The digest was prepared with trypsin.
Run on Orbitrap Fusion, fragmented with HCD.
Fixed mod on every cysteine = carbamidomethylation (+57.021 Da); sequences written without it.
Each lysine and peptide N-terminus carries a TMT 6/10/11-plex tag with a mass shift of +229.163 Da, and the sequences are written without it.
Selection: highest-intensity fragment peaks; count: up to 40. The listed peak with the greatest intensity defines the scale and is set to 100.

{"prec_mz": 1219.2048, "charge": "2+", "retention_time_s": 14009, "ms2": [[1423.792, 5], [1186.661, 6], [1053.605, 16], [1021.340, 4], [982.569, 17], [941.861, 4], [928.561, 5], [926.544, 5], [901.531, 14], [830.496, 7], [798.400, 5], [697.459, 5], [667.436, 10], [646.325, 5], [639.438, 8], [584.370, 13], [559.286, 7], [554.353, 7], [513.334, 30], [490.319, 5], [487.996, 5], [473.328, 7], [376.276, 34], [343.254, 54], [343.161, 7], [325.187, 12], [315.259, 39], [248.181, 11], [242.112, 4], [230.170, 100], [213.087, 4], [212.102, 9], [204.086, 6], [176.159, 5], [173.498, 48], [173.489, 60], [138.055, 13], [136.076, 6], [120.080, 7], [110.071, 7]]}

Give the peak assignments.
[(110.071, "immonium H"), (136.076, "immonium Y"), (212.102, "internal PN"), (230.170, "tag ion"), (315.259, "a1"), (325.187, "internal PNI"), (343.254, "b1"), (376.276, "y1"), (513.334, "y2"), (554.353, "b3"), (559.286, "internal PNIYA"), (584.370, "y3"), (639.438, "a4"), (667.436, "b4"), (697.459, "y4"), (830.496, "b5"), (901.531, "b6"), (982.569, "y7"), (1053.605, "y8"), (1186.661, "b9"), (1423.792, "y12")]

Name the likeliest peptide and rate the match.
IPNIYAIGDVVAGPMLAHK
Match probability: 99%